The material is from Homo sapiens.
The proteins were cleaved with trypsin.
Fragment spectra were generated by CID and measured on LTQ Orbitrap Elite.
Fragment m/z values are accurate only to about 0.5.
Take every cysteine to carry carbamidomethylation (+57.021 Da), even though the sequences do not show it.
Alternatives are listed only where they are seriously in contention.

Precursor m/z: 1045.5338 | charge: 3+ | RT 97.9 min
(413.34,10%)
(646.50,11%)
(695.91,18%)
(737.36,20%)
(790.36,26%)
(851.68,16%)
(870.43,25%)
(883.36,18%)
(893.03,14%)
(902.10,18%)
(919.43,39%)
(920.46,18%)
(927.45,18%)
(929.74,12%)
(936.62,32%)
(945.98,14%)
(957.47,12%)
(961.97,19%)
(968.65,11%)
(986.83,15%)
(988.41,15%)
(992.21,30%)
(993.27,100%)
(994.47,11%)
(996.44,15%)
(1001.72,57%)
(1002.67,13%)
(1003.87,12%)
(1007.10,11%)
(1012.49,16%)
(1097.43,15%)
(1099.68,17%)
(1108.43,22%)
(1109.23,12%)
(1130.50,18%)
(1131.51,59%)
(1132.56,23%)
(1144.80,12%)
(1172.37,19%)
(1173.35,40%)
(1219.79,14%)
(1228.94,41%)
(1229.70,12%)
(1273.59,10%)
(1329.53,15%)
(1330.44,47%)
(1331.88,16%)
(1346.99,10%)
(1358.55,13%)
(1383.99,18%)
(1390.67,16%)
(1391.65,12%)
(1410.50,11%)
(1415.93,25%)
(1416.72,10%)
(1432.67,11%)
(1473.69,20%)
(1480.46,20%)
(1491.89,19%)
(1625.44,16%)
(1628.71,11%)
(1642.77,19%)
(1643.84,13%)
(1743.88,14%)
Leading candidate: SILQM[Oxidation]SLDHHIVTPLTSLVIENEAGDER with an M+1 precursor
Reliability: 90%
Mods: oxidation on M5 | Formula: C134H221N37O47S | Organism: Homo sapiens | Measured neutral mass: 3133.580 Da (M+1 peak)
Fragment ions:
* 993.27 = b18-18^2+
* 1131.51 = y10
* 1001.72 = b18^2+
* 1173.35 = y21^2+
* 919.43 = y8
* 936.62 = b17-18^2+
* 790.36 = y7
* 1415.93 = b26^2+
* 1132.56 = y10 13C
* 1108.43 = b20^2+
* 1473.69 = b13-18
* 1480.46 = b27^2+
* 1491.89 = b13
* 1642.77 = y15
* 695.91 = b12^2+
* 920.46 = y8 13C
* 902.10 = b16^2+
* 851.68 = b15^2+
* 1390.67 = b12
* 1743.88 = y16
* 945.98 = b17^2+
* 893.03 = b16-18^2+
* 1358.55 = b25^2+
* 1643.84 = y15 13C
* 1391.65 = b12 13C
* 1432.67 = y13
* 646.50 = b11^2+
* 1346.99 = y24^2+
* 1273.59 = b11-18 or y23^2+